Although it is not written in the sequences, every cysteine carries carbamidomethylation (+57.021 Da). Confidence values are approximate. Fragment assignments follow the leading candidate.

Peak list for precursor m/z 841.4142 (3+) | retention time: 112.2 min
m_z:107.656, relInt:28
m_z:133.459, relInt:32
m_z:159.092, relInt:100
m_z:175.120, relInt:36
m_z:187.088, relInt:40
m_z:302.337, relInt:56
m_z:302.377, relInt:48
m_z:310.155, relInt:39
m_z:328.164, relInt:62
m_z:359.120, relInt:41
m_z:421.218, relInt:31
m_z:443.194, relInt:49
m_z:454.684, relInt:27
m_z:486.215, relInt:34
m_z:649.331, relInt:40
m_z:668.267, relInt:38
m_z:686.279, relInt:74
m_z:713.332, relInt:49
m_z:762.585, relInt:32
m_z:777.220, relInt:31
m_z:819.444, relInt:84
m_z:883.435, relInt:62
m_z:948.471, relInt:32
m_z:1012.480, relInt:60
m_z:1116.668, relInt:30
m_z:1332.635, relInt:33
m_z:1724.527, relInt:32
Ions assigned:
  159.092 imm W
  175.120 y1
  310.155 b2-H2O
  328.164 b2
  359.120 internal DQD
  421.218 y3-CH4SO
  443.194 b3
  649.331 y5-CH4SO
  668.267 b5-H2O
  686.279 b5
  713.332 y5
  883.435 y7
  1012.480 y8
Interpretation: [Formyl]-LWDQDIAIAGTGQIEGLLDYM[Oxidation]R (toss-up)
Precursor neutral mass: 2521.221 Da

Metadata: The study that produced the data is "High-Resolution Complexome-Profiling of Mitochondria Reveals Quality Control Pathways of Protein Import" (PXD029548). Source species: Saccharomyces cerevisiae. The digest was prepared with trypsin. Data acquired on Orbitrap Exploris 480.